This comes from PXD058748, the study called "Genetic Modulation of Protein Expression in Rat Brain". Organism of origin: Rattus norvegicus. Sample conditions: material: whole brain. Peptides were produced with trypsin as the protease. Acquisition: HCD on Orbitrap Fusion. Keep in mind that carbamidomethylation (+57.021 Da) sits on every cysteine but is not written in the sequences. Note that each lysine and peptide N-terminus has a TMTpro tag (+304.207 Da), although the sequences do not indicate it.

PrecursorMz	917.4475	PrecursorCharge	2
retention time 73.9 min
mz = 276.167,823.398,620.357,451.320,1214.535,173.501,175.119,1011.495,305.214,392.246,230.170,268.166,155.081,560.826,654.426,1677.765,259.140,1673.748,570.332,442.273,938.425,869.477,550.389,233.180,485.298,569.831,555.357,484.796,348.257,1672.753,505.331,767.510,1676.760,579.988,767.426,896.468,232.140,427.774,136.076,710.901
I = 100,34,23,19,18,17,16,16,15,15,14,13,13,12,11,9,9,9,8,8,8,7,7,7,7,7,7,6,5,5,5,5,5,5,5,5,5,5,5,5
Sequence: SIDFEDLTSMDTR (very strong)
Theoretical neutral mass: 1832.8787 Da
Error: +1.0 ppm
Intensity explained: 54%
Bond coverage: 8 of 12
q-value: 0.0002
Species: Rattus norvegicus
Fragment annotation: y2 at 276.167, y7 at 823.398, b3 at 620.357, y10 at 1214.535, y1 at 175.119, b6 at 1011.495, intact tag at 305.214, b1 at 392.246, y2-NH3 at 259.140, y8 at 938.425, b2 at 505.331, b4 at 767.426, b5 at 896.468